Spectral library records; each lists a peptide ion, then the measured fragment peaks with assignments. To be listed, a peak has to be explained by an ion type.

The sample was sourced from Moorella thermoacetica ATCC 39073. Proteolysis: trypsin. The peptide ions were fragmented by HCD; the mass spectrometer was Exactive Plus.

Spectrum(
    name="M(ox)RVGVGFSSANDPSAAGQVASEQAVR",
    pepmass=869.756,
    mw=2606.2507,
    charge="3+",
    msms=[(185.092,82,"PS internal"),(186.087,95,"AN internal"),(238.118,133,"PSA-H2O internal"),(256.128,104,"PSA internal"),(274.186,69,"y2"),(327.166,92,"PSAA internal"),(345.223,85,"y3"),(473.283,159,"y4"),(512.242,67,"PSAAGQ internal"),(559.301,130,"b5"),(602.328,103,"y5"),(619.282,156,"b12++"),(685.854,122,"y14++"),(686.362,127,"y14++ 13C"),(689.356,400,"y6"),(702.824,62,"b14-NH3++"),(703.319,64,"b14-NH3++ 13C"),(737.841,74,"b15-H2O++"),(738.336,74,"b15-NH3++"),(746.841,77,"b15++"),(747.349,91,"b15++ 13C"),(760.392,999,"y7"),(763.392,201,"b7"),(782.358,77,"b16++"),(850.425,113,"b8"),(859.463,535,"y8"),(987.524,152,"y9"),(1008.498,109,"b10"),(1027.517,95,"y10-NH3"),(1044.541,899,"y10"),(1058.534,63,"b11-CH4SO"),(1098.565,148,"y11-NH3"),(1115.580,470,"y11"),(1122.539,124,"b11"),(1173.565,352,"b12-CH4SO"),(1186.618,190,"y12"),(1220.546,70,"b12-NH3"),(1237.561,420,"b12"),(1273.653,110,"y13"),(1370.698,337,"y14")]
)
Certainty: 99%

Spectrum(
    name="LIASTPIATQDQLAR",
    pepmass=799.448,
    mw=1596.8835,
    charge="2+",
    msms=[(159.076,21,"AS internal"),(175.119,95,"y1"),(183.149,73,"PI-CO internal"),(185.128,32,"IA internal"),(199.180,404,"a2"),(211.144,45,"PI internal"),(227.175,381,"b2"),(246.155,30,"y2"),(282.180,33,"PIA internal"),(298.212,165,"b3"),(359.239,19,"y3"),(367.233,48,"b4-H2O"),(373.209,29,"IAST internal"),(385.243,22,"b4"),(468.281,58,"b5-H2O"),(487.297,114,"y4"),(547.800,20,"y10-H2O++"),(556.805,136,"y10++"),(598.325,61,"y11-H2O++"),(602.326,39,"y5"),(607.329,21,"y11++"),(730.385,58,"y6"),(831.430,148,"y7"),(902.467,234,"y8"),(1015.550,62,"y9"),(1094.600,22,"y10-H2O"),(1095.581,27,"y10-NH3"),(1112.604,999,"y10"),(1213.651,88,"y11"),(1300.683,118,"y12"),(1371.720,184,"y13")]
)
Certainty: 99%

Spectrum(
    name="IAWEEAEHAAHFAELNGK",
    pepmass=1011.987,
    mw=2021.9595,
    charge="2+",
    msms=[(157.133,121,"a2"),(159.091,999,"immonium W"),(185.128,141,"b2"),(204.134,359,"y2"),(258.125,155,"AW internal"),(301.150,231,"y3-NH3"),(316.129,218,"WE internal"),(318.177,713,"y3"),(371.208,176,"b3"),(387.165,122,"AWE internal"),(414.235,135,"y4-NH3"),(431.261,536,"y4"),(445.171,150,"WEE internal"),(500.248,204,"b4"),(516.207,213,"AWEE internal"),(560.303,337,"y5"),(623.284,153,"b11++"),(631.342,382,"y6"),(696.821,132,"b12++"),(697.838,116,"y13++"),(700.328,150,"b6"),(732.339,135,"b13++"),(762.361,173,"y14++"),(778.408,383,"y7"),(796.858,487,"b14++"),(826.886,132,"y15++"),(829.371,116,"b7"),(910.423,199,"b16++"),(915.466,388,"y8"),(919.925,378,"y16++"),(938.436,212,"a8"),(955.449,213,"y17++"),(966.429,354,"b8"),(986.507,454,"y9"),(1002.985,211,"precursor-H2O++"),(1003.478,478,"precursor-NH3++"),(1037.464,389,"b9"),(1040.513,119,"y10-NH3"),(1057.541,440,"y10"),(1108.503,439,"b10"),(1177.578,126,"y11-NH3"),(1194.599,527,"y11"),(1217.569,115,"a11"),(1245.562,301,"b11"),(1323.645,259,"y12"),(1374.622,110,"b12-H2O"),(1392.635,188,"b12"),(1394.675,306,"y13"),(1463.663,173,"b13"),(1523.719,182,"y14"),(1592.712,305,"b14"),(1652.776,145,"y15"),(1705.796,145,"b15"),(1706.790,168,"b15 13C")]
)
Certainty: 99%

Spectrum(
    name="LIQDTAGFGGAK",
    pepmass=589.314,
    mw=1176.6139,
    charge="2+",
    msms=[(84.045,128,"immonium Q-NH3"),(84.081,242,"immonium K-NH3"),(86.097,999,"immonium L/I"),(101.071,180,"immonium Q"),(120.081,95,"immonium F"),(129.102,332,"y1-H2O"),(130.086,76,"y1-NH3"),(147.113,118,"y1"),(199.181,604,"a2"),(200.139,30,"y2-H2O"),(201.123,51,"y2-NH3"),(216.098,21,"QD-CO internal"),(218.150,30,"y2"),(227.175,120,"b2"),(242.150,48,"IQ internal"),(244.092,68,"QD internal"),(275.171,46,"y3"),(332.193,134,"y4"),(458.221,39,"IQDT internal"),(467.225,181,"y10-H2O++"),(479.261,51,"y5"),(536.283,213,"y6"),(607.320,121,"y7"),(708.367,151,"y8"),(805.376,26,"y9-H2O"),(823.393,220,"y9"),(933.441,58,"y10-H2O"),(934.427,160,"y10-NH3"),(951.452,180,"y10"),(1064.542,25,"y11")]
)
Certainty: 99%

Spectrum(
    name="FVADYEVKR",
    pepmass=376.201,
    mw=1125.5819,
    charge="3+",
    msms=[(84.045,14,"immonium E-H2O"),(84.081,37,"immonium K-NH3"),(88.040,12,"immonium D"),(102.055,22,"immonium E"),(112.087,12,"immonium R-NH3"),(120.081,999,"immonium F"),(136.076,267,"immonium Y"),(143.118,87,"VA-CO internal"),(159.076,64,"AD-CO internal"),(171.113,41,"VA internal"),(175.119,151,"y1"),(187.071,57,"AD internal"),(201.644,14,"y3++"),(219.149,327,"a2"),(228.170,13,"VK internal"),(247.144,36,"b2"),(251.102,65,"DY-CO internal"),(257.162,20,"y4-H2O++"),(265.118,36,"YE-CO internal"),(279.097,17,"DY internal"),(286.139,20,"VAD internal"),(286.186,16,"y2-NH3"),(293.113,38,"YE internal"),(303.214,65,"y2"),(339.183,14,"y5-NH3++"),(347.697,222,"y5++"),(350.134,17,"ADY internal"),(402.282,153,"y3"),(405.211,96,"y6++"),(408.141,15,"DYE internal"),(431.725,13,"y7-H2O++"),(440.729,145,"y7++"),(479.178,12,"ADYE internal"),(490.264,14,"y8++"),(513.312,14,"y4-H2O"),(531.324,171,"y4"),(694.386,158,"y5"),(809.413,111,"y6"),(880.450,45,"y7")]
)
Certainty: 99%

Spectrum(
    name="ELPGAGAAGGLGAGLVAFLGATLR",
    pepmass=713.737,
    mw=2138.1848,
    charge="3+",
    msms=[(155.081,45,"PG internal"),(158.092,35,"y1-NH3"),(171.112,60,"GL internal"),(175.118,189,"y1"),(191.117,49,"AF-CO internal"),(215.138,262,"a2"),(219.112,39,"AF internal"),(225.123,46,"b2-H2O"),(226.117,79,"PGA internal"),(243.132,110,"b2"),(271.174,53,"y2-NH3"),(283.139,39,"PGAG internal"),(288.202,72,"y2"),(318.180,39,"VAF internal"),(354.175,66,"PGAGA internal"),(379.196,36,"b4-H2O"),(389.251,98,"y3"),(425.212,63,"PGAGAA internal"),(460.287,149,"y4"),(468.243,50,"b5"),(499.300,35,"y5-H2O"),(517.307,999,"y5"),(596.297,43,"b7"),(630.391,391,"y6"),(667.337,49,"b8"),(763.376,35,"b10-H2O"),(777.458,614,"y7"),(781.380,96,"b10"),(848.495,886,"y8"),(894.464,56,"b11"),(933.483,41,"b12-H2O"),(947.563,410,"y9"),(949.029,36,"y22++"),(1022.527,45,"b13"),(1060.650,36,"y10"),(1079.543,280,"b14"),(1117.667,116,"y11"),(1192.628,108,"b15"),(1245.724,59,"y13")]
)
Certainty: 99%